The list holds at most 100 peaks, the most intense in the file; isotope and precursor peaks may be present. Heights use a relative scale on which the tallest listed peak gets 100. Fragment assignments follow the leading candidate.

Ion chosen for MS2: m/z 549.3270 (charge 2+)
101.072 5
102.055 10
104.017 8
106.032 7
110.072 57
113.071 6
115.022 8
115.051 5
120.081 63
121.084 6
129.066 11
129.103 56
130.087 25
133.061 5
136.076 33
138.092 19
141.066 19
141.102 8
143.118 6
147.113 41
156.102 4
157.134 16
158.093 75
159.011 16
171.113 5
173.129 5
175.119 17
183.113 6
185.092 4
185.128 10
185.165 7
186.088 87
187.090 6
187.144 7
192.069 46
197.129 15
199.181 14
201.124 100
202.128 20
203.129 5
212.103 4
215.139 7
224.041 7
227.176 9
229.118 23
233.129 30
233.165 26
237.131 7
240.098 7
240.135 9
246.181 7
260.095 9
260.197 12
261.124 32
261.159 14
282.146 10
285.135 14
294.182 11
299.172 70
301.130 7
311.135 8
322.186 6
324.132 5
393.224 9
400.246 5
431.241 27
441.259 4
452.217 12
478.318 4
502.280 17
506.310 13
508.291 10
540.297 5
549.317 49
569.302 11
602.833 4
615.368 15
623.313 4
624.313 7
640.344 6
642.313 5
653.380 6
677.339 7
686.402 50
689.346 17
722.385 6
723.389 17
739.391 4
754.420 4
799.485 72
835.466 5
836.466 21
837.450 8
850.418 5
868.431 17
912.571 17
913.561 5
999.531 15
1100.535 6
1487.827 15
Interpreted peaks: 147.113 is y1, 294.182 is y2, 431.241 is y3, 502.280 is y4, 615.368 is y5, 686.402 is y6, 799.485 is y7, 400.246 is y7++, 912.571 is y8, 186.088 is b2, 299.172 is b3, 129.103 is y1-H2O, 130.087 is y1-NH3, 282.146 is b3-NH3, 158.093 is a2, 322.186 is int. LAH, 393.224 is int. ALAH, 110.072 is immonium H, 120.081 is immonium F, 121.084 is immonium F isotope, 187.090 is b2 isotope
Candidate peptides:
- NAILALAHFK: confident, 99%
Modifications: none
Monoisotopic mass: 1096.6393 Da
Precursor error: +0.1 ppm
Bond coverage: 8 of 9
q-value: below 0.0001
Organism: Bacillus subtilis
Observed mass: 1096.639 Da

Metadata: Taxon: Bacillus subtilis subsp. subtilis str. 168. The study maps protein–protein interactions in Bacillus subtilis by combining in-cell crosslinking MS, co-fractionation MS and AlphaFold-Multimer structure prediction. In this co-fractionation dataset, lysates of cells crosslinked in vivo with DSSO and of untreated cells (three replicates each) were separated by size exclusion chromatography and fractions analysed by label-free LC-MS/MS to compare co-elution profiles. Conditions of this sample: strain: 168. Digestion: trypsin. Acquisition instrument: Q Exactive.